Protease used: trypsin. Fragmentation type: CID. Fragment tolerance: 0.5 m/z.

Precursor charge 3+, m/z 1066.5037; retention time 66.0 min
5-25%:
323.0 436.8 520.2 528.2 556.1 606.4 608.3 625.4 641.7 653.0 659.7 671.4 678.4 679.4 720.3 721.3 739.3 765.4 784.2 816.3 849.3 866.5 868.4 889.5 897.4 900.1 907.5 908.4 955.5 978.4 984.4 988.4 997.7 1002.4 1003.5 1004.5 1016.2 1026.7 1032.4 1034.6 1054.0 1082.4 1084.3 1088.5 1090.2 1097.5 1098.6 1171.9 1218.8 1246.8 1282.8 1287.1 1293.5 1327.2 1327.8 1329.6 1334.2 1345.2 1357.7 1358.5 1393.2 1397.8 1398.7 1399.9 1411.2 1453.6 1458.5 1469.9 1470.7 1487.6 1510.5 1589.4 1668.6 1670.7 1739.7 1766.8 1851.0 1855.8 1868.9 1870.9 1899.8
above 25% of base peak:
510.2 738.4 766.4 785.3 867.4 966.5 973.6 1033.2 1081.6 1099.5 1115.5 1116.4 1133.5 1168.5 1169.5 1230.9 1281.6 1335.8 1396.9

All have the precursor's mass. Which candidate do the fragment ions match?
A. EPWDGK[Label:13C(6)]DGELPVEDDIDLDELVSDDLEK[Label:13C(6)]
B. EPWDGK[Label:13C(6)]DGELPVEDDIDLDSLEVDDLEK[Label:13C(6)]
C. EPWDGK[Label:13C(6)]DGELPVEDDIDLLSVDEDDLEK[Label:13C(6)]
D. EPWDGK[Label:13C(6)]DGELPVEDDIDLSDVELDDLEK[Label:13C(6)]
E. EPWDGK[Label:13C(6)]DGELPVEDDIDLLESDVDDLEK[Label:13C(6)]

D
Number of matched b and y ions: 19 for A, 21 for B, 19 for C, 23 for D and 18 for E.

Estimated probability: 0.99
What each peak is:
1115.5  b10-H2O
1168.5  y10
1033.2  y18^2+
867.4  y7
1169.5  y10 13C
1081.6  y9
966.5  y8
1116.4  b10-H2O 13C
1335.8  y24^2+
1396.9  y12
1281.6  y11
510.2  y4
738.4  y6
1133.5  b10
1082.4  y9 13C
1397.8  y12 13C
1002.4  b9-H2O
1287.1  b23^2+
625.4  y5
739.3  y6 13C
1868.9  y16
984.4  y17^2+
1329.6  b12
608.3  y5-NH3
1393.2  y25^2+ or b25-H2O^2+
720.3  y6-H2O
868.4  y7 13C
1458.5  b13 or b26^2+
528.2  b4
1739.7  y15
816.3  b7-H2O
1003.5  b9-H2O 13C